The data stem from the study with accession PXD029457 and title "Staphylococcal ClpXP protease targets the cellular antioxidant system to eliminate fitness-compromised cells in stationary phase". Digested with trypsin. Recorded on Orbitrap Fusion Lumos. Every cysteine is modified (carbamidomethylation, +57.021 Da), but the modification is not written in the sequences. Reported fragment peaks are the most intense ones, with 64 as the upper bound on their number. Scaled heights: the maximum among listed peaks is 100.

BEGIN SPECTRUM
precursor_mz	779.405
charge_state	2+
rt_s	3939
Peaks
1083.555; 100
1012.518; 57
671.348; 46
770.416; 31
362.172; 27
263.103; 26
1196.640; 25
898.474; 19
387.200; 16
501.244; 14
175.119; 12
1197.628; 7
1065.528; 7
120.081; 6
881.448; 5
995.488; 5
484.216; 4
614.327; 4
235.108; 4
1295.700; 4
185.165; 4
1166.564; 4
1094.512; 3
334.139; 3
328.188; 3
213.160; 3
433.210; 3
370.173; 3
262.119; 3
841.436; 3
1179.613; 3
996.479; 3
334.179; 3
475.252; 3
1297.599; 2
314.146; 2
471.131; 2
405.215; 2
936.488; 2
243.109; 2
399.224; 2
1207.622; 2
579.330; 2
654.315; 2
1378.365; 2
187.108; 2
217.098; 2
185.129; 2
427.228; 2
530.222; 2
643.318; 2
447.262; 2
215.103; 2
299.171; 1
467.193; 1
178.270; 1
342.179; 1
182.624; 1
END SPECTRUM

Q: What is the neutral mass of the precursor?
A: 1556.795 Da, calculated as (m/z − 1.00728) × 2.

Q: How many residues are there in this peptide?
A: 14 residues long.

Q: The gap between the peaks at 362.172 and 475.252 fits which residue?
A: Taking the difference yields 113.080, in agreement with leucine or isoleucine (L/I), residue mass 113.084.

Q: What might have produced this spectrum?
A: FDVIANQVGINPDR, 0.99

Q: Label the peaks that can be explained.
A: y1 (175.119); y3 (387.200); y4 (501.244); y5 (614.327); y6 (671.348); y7 (770.416); y8 (898.474); y9 (1012.518); y10 (1083.555); y11 (1196.640); y12 (1295.700); b2 (263.103); b3 (362.172); b4 (475.252); y3-NH3 (370.173); y4-NH3 (484.216); y6-NH3 (654.315); y8-NH3 (881.448); y9-NH3 (995.488); y11-NH3 (1179.613); a2 (235.108); a3 (334.179); a4 (447.262); internal-IA (185.129); internal-VI-CO (185.165); internal-DV-CO (187.108); internal-VI (213.160); internal-DV (215.103); internal-NQ (243.109); internal-IAN (299.171); internal-ANQ (314.146); internal-DVI (328.188); internal-NQV (342.179); internal-DVIA (399.224); internal-IANQ (427.228); imm. F (120.081)

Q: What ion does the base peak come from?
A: What appears at m/z 1083.555 is y10, namely the last 10 residues (ANQVGINPDR), charge 1+.

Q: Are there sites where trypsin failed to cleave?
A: None present.

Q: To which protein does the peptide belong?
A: Cysteine ABC transporter, substrate-binding protein (E1948_02165, A0AAE8P9K4), residues 93 to 106 (other genes whose proteins hold it: 8).